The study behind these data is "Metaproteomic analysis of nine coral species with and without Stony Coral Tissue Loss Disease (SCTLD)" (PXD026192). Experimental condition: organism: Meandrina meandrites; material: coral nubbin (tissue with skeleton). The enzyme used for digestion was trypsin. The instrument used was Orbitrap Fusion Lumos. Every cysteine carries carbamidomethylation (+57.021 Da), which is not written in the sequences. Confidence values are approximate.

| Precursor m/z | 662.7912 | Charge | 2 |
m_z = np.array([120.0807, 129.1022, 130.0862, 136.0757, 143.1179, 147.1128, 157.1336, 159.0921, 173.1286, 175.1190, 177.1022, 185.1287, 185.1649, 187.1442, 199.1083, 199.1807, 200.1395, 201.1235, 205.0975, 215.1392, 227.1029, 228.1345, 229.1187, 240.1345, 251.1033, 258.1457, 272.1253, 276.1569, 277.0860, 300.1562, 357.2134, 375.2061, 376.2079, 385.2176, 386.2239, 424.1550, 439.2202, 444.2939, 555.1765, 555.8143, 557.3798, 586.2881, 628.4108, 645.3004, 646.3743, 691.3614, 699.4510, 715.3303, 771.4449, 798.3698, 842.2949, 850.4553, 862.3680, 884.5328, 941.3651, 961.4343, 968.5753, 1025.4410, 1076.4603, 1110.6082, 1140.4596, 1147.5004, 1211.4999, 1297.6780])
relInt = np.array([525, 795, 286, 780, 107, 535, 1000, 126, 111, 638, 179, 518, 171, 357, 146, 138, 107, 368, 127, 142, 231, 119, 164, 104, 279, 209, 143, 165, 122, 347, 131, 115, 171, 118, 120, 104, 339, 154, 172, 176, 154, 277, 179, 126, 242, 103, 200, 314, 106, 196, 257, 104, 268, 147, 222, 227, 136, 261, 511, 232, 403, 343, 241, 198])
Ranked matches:
1) LADYM[Oxidation]EFYEK | firm, 99%
Mods: oxidation on M5
Formula: C61H85N11O20S
Error: -1.1 ppm
What each peak is: 120.0807 (F immonium) | 129.1022 (y1-H2O) | 130.0862 (y1-NH3) | 136.0757 (Y immonium) | 147.1128 (y1) | 157.1336 (a2) | 185.1287 (b2) | 258.1457 (y2-H2O) | 276.1569 (y2) | 277.0860 (int M[Oxidation]E) | 300.1562 (b3) | 424.1550 (int M[Oxidation]EF) | 439.2202 (y3) | 555.1765 (int DYM[Oxidation]E) | 586.2881 (y4) | 715.3303 (y5) | 798.3698 (y6-CH4SO) | 862.3680 (y6) | 961.4343 (y7-CH4SO) | 1025.4410 (y7) | 1076.4603 (y8-CH4SO) | 1140.4596 (y8) | 1147.5004 (y9-CH4SO) | 1211.4999 (y9)